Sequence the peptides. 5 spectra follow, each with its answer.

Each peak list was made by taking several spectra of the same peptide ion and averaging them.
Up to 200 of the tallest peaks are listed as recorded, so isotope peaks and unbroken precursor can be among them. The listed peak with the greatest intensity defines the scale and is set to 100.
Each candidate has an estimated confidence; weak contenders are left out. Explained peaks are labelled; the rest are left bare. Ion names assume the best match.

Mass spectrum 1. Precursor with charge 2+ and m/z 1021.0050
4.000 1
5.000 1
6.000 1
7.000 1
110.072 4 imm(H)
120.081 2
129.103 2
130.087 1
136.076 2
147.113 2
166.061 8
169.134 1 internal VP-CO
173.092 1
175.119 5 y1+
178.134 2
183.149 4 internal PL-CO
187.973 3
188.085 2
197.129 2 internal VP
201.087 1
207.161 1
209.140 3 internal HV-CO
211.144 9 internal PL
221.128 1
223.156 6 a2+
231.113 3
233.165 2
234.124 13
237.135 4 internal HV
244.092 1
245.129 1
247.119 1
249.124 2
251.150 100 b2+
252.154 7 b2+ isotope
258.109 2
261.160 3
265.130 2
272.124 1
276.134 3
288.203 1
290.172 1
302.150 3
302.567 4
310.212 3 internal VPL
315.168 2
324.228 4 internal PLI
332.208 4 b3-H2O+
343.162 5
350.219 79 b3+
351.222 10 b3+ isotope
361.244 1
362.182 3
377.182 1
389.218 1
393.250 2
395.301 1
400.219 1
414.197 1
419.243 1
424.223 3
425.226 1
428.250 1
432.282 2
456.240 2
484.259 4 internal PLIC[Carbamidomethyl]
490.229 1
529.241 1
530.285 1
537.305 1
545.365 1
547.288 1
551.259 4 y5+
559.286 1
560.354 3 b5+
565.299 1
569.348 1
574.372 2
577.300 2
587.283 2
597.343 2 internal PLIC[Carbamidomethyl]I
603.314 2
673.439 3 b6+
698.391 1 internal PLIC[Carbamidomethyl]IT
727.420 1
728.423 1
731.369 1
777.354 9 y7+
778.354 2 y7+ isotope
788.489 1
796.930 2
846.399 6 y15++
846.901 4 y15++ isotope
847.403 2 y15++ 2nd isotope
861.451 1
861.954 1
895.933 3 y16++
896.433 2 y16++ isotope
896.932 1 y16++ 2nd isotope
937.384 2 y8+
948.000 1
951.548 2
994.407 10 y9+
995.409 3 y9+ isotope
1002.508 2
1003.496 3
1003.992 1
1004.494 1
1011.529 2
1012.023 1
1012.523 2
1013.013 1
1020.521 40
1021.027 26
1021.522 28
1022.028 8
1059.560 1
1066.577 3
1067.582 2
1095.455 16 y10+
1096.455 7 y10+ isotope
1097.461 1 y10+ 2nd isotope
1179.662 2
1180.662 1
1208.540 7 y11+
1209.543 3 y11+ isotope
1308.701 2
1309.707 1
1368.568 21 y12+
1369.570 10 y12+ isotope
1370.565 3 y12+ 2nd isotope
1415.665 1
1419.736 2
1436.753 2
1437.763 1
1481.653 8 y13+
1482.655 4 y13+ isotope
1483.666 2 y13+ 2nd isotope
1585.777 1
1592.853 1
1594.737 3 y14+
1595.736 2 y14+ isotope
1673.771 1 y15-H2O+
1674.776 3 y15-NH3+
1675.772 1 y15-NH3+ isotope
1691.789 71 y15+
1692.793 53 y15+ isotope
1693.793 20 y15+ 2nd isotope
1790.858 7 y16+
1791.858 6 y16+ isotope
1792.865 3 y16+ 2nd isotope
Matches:
  LHVPLIC[Carbamidomethyl]ITGC[Carbamidomethyl]PESSMAR - almost certain, 99%

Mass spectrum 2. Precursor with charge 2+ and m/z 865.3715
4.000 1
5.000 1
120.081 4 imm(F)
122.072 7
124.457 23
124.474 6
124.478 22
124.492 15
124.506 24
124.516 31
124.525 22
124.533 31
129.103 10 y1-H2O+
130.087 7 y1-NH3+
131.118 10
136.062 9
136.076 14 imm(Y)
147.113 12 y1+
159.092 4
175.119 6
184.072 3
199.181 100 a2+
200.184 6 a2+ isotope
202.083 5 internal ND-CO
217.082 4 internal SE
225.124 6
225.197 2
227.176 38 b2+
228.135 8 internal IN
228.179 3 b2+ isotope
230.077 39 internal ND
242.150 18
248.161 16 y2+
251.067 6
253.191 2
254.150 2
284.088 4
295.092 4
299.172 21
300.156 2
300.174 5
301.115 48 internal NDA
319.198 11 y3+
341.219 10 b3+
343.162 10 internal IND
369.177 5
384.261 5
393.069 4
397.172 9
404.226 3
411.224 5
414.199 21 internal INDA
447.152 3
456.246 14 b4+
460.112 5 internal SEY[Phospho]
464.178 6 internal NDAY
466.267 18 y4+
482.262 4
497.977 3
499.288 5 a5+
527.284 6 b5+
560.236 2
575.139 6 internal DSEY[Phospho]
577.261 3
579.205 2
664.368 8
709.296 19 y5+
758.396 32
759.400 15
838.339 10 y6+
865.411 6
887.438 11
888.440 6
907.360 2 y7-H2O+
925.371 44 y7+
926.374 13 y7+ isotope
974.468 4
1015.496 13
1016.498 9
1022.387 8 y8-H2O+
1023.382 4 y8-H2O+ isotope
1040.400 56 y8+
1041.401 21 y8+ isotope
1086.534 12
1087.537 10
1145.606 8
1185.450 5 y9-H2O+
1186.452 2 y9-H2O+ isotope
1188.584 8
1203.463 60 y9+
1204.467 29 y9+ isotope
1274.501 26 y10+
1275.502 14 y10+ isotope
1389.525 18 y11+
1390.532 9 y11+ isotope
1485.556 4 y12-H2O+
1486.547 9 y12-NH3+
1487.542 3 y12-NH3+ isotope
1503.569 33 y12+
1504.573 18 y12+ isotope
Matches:
  LINDAYDSEY[Phospho]FATK - almost certain, 99%

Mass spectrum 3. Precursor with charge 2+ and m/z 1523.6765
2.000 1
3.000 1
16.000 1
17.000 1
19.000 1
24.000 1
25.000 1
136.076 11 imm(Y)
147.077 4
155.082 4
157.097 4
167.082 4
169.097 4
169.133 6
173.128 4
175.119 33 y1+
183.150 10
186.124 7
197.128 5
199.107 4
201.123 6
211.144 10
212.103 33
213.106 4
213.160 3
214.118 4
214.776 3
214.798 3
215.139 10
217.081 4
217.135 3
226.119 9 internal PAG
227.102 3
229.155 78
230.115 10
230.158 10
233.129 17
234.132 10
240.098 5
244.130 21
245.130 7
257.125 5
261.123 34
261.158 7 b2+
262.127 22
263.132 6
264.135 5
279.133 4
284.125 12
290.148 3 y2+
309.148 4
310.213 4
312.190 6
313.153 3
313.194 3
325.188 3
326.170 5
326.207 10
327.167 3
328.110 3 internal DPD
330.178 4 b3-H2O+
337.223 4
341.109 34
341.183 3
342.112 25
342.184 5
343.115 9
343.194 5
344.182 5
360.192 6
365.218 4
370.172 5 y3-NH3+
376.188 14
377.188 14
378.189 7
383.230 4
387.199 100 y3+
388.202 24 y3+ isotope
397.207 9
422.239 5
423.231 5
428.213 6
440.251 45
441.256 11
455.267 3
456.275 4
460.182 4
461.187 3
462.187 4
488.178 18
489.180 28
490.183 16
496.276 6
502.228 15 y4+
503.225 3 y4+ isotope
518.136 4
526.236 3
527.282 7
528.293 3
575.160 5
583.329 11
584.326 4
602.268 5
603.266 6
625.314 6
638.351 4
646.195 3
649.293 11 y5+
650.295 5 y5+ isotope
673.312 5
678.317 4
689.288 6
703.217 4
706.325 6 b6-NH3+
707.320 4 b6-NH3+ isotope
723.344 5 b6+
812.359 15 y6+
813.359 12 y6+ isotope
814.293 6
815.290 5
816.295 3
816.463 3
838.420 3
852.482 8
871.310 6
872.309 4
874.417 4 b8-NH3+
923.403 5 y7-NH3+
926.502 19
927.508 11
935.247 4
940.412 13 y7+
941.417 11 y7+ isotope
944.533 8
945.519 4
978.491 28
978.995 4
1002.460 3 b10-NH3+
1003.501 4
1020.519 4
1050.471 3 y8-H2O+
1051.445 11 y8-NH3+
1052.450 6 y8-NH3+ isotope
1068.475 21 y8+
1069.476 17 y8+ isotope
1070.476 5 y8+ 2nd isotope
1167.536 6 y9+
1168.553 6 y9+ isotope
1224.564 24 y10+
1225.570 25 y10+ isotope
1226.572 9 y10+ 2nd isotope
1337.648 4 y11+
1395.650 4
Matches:
  LFSFNNPAGAC[Carbamidomethyl]PTC[Carbamidomethyl]DGLGVQQYFDPDR - highly likely, 90%

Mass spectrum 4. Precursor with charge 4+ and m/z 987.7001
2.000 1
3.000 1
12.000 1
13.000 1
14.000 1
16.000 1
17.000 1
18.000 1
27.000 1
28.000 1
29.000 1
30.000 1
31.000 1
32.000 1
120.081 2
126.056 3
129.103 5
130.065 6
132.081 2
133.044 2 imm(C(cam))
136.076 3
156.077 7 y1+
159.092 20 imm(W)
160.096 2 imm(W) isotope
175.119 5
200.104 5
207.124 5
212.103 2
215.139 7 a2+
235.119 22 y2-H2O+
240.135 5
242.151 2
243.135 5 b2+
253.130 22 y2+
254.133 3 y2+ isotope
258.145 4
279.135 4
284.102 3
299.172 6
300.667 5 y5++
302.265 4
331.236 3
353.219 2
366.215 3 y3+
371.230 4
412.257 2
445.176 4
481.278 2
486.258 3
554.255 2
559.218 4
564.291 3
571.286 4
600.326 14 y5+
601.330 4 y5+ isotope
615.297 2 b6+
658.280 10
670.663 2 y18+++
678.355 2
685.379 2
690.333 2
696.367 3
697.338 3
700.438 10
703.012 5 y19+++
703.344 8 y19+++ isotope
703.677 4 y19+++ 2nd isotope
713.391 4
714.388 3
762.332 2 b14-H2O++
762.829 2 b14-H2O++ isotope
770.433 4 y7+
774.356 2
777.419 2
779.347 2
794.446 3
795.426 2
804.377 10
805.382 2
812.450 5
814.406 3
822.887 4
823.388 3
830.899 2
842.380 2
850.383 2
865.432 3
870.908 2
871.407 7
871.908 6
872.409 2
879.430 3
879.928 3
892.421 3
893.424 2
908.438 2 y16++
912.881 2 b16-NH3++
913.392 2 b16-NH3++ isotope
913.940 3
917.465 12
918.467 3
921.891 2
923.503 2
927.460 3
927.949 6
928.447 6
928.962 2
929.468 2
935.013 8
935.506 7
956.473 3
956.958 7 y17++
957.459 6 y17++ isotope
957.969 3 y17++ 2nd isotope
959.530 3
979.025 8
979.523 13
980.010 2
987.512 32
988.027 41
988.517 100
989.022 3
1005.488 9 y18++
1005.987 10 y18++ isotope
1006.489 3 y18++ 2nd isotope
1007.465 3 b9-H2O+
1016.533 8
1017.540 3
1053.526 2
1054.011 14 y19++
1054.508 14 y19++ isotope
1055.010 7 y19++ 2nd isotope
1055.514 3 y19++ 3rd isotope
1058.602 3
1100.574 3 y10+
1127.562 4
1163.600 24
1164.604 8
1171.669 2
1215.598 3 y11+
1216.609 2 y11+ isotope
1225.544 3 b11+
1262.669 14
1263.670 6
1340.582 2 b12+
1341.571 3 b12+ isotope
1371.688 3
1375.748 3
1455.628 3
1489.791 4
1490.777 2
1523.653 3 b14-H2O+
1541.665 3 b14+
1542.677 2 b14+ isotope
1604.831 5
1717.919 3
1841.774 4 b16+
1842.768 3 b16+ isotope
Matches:
  LEGDSLIHC[Carbamidomethyl]EADNSWNPPPPTC[Carbamidomethyl]ELN[Deamidated]GC[Carbamidomethyl]LGLPHIPH - almost certain, 99%

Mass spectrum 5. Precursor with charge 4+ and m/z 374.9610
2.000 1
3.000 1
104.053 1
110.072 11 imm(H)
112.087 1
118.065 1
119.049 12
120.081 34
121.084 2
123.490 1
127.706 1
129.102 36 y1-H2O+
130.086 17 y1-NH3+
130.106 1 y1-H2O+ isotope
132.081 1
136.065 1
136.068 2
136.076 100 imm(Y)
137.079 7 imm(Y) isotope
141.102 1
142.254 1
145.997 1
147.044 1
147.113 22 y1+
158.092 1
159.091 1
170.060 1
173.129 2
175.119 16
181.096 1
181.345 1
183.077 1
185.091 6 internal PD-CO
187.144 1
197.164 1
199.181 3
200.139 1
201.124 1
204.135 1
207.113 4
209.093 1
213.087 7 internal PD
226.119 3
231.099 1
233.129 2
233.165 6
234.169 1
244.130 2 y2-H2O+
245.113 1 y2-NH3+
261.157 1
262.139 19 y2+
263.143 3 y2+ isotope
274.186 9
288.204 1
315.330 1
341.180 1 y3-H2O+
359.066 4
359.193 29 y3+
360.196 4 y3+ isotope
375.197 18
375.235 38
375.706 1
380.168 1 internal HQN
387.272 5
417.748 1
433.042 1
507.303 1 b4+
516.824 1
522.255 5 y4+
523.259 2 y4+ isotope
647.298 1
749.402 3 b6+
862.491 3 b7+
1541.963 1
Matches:
  KLQHQNLLYPDK - almost certain, 99%

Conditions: Species of origin: Escherichia coli. Fragmentation used: HCD.